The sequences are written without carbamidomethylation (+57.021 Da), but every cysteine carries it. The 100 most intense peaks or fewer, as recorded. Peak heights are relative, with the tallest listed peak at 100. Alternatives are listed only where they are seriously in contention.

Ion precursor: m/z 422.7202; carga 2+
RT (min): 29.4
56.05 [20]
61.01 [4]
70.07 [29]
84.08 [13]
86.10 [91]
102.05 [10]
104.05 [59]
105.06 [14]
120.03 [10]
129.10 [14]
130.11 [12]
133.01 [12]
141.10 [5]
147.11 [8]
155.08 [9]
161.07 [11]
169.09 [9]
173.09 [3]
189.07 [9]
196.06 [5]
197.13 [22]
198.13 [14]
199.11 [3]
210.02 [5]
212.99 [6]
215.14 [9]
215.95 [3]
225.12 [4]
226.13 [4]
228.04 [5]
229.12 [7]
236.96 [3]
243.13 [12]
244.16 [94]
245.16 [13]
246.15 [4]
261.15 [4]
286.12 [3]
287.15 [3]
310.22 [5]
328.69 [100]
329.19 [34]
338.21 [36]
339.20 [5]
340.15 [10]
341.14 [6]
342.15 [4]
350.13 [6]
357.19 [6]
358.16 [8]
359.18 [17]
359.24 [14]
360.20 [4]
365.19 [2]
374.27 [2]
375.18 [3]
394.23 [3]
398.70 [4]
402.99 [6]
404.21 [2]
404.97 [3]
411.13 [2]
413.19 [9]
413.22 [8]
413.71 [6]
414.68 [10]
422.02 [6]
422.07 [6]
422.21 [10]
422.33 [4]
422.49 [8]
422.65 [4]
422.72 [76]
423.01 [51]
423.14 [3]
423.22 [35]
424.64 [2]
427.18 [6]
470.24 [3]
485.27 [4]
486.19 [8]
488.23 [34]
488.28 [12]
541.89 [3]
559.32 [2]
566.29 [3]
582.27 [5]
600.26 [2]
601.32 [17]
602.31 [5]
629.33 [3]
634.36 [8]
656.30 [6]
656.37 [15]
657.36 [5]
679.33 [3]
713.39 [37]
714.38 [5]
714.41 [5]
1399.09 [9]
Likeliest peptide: MGPAEIAR (confidence 99%)
Chemical formula: C35H61N11O11S
Mass error: -1.7 ppm
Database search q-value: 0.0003
From protein: A-type ATP synthase subunit C (atpC, I3R1C9)
Taxon: Haloferax mediterranei
Measured neutral mass: 843.426 Da
Order not fixed by the main ion series: A7-R8
Fragment ions: immonium P 70.07; immonium L/I 86.10; immonium M 104.05; immonium M iso1 105.06; a2+ 161.07; b2+ 189.07; y2+ 246.15; b3+ 286.12; y6++ 328.69; y6++ iso1 329.19; y3+ 359.24; prec-H2O++ 413.71; prec++ 422.72; prec++ iso1 423.22; b5+ 486.19; y4+ 488.28; y5+ 559.32; y6+ 656.37; y7+ 713.39

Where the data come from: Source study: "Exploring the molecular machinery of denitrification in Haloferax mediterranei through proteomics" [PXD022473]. The sample material stems from Haloferax mediterranei ATCC 33500. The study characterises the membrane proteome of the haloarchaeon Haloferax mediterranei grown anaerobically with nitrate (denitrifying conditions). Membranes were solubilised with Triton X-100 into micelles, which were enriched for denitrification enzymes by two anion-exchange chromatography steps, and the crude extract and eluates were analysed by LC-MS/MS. Conditions of this sample: strain: R-4 (ATCC 33500); material: membrane fraction (detergent micelles); genotype: wild type; treatment: anaerobic with 50 mM nitrate (denitrifying); time: 6 days anaerobic incubation; medium: 20% salt water with 0.5% yeast extract; extract: Triton X-100 solubilised membrane proteins; method: reversed-phase peptide LC, positive ESI QTOF, Auto MS/MS. The protease here was trypsin. Tandem mass spectra were obtained by CID.